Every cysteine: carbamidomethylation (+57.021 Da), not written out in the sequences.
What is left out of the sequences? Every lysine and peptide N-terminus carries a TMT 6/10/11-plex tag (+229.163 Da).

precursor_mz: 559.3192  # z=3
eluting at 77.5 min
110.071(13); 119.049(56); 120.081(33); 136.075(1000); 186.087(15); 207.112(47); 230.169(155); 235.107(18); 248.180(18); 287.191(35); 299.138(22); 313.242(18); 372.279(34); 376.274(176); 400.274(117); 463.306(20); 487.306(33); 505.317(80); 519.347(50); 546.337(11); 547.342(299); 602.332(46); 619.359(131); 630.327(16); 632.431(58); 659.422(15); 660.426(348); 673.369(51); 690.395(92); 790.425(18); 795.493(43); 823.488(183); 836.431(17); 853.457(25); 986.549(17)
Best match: GLFLYYANEK (confident, 99%)
Formula: C75[13C]8H124N14[15N]2O20 | Monoisotopic mass: 1674.9387 Da | Mass error: -1.7 ppm | Bonds covered: 9 of 9 | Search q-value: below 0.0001 | Source protein: Src kinase-associated phosphoprotein 1 (Skap1, Q3UUV5) | Position in protein: 138-147 | Protein's organism: Mus musculus | Measured neutral mass: 1674.936 Da | Residues the ladder does not order: none
Annotation:
120.081  F immonium
136.075  Y immonium
186.087  internal AN
207.112  internal YA-CO
230.169  tag ion
235.107  internal YA
287.191  b1+
372.279  a2+
376.274  y1+
400.274  b2+
487.306  y2-H2O+
505.317  y2+
519.347  a3+
547.342  b3+
602.332  y3-NH3+
619.359  y3+
630.327  y8-NH3++
632.431  a4+
660.426  b4+
673.369  y4-NH3+
690.395  y4+
795.493  a5+
823.488  b5+
836.431  y5-NH3+
853.457  y5+
986.549  b6+

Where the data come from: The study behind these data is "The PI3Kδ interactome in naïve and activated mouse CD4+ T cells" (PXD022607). Taxon: Mus musculus. Sample details: material: CD4+ T cell blasts; extract: streptavidin affinity purification; mixed: p110δ-AviTag vs control pull-down, unstimulated vs TCR-stimulated. The protein sample was treated with trypsin for digestion. Which instrument and fragmentation? Q Exactive Plus and HCD.